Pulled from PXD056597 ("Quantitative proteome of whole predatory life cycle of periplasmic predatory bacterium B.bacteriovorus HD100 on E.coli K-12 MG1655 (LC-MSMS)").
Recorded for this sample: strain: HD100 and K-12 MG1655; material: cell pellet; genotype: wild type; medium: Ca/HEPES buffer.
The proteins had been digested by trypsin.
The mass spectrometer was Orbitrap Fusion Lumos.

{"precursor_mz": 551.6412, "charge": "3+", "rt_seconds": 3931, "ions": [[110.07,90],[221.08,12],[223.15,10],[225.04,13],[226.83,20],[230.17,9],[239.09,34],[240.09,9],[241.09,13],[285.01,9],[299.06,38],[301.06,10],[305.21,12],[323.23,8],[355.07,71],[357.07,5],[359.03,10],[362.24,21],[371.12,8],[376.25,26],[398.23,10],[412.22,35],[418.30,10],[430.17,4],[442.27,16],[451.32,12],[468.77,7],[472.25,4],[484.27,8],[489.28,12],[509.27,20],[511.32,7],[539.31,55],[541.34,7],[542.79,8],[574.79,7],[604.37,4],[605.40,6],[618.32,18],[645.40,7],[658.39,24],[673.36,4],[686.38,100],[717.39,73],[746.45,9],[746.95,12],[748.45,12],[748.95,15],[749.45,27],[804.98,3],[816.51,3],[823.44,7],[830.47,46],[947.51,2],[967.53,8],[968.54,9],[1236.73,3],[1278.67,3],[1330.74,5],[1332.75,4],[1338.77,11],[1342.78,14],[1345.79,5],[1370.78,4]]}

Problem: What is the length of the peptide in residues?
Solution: A total of 11 residues.

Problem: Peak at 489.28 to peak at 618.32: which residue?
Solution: Delta = 129.04; match: glutamate (E) (residue mass 129.04).

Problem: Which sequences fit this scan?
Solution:
* [TMTpro]-AYFHIVENTVR (0.99)

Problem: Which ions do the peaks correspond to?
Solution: imm H (110.07), tag ion (305.21), b1 (376.25), b4 2+ (412.22), b5 2+ (468.77), y4-NH3 (472.25), y8 2+ (484.27), y4 (489.28), a2 (511.32), b2 (539.31), y5 (618.32), a3 (658.39), b3 (686.38), y6 (717.39), b4 (823.44), y7 (830.47), y8 (967.53), y8 iso1 (968.54), b8 (1278.67)

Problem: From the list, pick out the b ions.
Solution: b1, b2, b3, b4, b5 and b8.